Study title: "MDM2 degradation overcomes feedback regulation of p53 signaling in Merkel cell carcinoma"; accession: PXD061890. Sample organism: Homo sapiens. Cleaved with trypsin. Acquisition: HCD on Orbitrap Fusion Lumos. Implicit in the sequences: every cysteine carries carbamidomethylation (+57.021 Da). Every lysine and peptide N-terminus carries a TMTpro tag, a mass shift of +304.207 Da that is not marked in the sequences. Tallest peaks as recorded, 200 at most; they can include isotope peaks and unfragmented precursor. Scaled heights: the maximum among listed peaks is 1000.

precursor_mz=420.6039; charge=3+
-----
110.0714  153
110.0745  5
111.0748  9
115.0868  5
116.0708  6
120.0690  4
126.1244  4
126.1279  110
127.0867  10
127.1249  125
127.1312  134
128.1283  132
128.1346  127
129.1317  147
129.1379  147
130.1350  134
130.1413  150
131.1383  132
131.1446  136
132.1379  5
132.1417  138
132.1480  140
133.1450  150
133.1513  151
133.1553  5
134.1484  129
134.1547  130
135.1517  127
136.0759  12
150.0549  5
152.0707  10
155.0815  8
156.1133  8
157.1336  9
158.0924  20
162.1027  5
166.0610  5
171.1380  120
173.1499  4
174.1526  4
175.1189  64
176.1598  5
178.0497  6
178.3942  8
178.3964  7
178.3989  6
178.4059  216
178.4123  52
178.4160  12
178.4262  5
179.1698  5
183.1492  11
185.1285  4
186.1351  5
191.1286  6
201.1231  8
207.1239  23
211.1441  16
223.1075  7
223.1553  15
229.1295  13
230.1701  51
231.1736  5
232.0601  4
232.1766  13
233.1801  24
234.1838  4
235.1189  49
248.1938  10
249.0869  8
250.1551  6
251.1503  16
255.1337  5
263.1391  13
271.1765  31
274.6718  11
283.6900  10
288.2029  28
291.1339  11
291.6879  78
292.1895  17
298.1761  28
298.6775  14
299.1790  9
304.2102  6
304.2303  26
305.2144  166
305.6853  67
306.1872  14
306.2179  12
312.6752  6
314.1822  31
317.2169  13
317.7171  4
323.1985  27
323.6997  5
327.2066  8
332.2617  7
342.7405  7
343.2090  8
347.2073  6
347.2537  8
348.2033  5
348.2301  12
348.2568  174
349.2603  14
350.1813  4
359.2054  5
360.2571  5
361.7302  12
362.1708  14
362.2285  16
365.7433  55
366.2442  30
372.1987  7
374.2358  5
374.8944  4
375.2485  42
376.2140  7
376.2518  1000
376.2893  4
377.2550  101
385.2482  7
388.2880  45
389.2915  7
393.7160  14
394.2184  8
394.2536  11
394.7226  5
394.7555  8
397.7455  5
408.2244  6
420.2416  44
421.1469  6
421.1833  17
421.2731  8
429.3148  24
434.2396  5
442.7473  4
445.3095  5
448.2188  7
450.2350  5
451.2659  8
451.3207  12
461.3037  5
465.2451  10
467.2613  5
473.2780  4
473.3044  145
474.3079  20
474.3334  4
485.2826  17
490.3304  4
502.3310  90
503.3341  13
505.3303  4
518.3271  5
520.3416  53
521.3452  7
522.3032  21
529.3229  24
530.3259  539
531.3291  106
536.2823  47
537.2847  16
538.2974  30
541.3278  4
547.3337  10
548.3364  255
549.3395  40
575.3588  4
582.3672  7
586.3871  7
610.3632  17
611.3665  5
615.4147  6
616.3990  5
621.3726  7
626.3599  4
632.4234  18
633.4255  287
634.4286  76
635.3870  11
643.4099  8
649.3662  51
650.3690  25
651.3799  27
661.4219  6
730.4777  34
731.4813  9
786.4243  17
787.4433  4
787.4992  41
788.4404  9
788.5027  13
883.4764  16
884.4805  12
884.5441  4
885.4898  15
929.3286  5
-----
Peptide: APGPLS[Dehydrated]K
Match probability: 0.90
Runners-up: -
Modifications: dehydration on S6 | Calculated monoisotopic mass: 1258.7895 Da | Error: +0.3 ppm | Bonds covered: 6 of 6 | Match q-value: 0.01 | Protein: Transcription intermediary factor 1-beta (TRIM28, Q13263) | Position in protein: 428-434 | Taxon: Homo sapiens | Order not fixed by the main ion series: none
Fragment assignments:
- reporter, 126.1244
- reporter, 126.1279
- internal PG-CO, 127.0867
- reporter, 127.1249
- reporter, 127.1312
- reporter, 128.1283
- reporter, 128.1346
- reporter, 129.1317
- reporter, 129.1379
- reporter, 130.1350
- reporter, 130.1413
- reporter, 131.1383
- reporter, 131.1446
- reporter, 132.1379
- reporter, 132.1417
- reporter, 132.1480
- reporter, 133.1450
- reporter, 133.1513
- reporter, 133.1553
- reporter, 134.1484
- reporter, 134.1547
- reporter, 135.1517
- internal PG, 155.0815
- internal PL-CO, 183.1492
- internal PL, 211.1441
- cleaved tag, 305.2144
- cleaved tag isotope, 306.2179
- y3++, 317.2169
- y3++ isotope, 317.7171
- a1, 348.2568
- a1 isotope, 349.2603
- y4++, 365.7433
- y4++ isotope, 366.2442
- b1, 376.2518
- b1 isotope, 377.2550
- y5-H2O++, 385.2482
- y5++, 394.2536
- y5++ isotope, 394.7555
- internal PGPLS[Dehydrated], 434.2396
- a2, 445.3095
- y1, 451.3207
- b2, 473.3044
- b2 isotope, 474.3079
- a3, 502.3310
- a3 isotope, 503.3341
- y2, 520.3416
- y2 isotope, 521.3452
- b3, 530.3259
- b3 isotope, 531.3291
- y3-H2O, 615.4147
- y3-NH3, 616.3990
- y3, 633.4255
- y3 isotope, 634.4286
- y4, 730.4777
- y4 isotope, 731.4813
- y5, 787.4992
- y5 isotope, 788.5027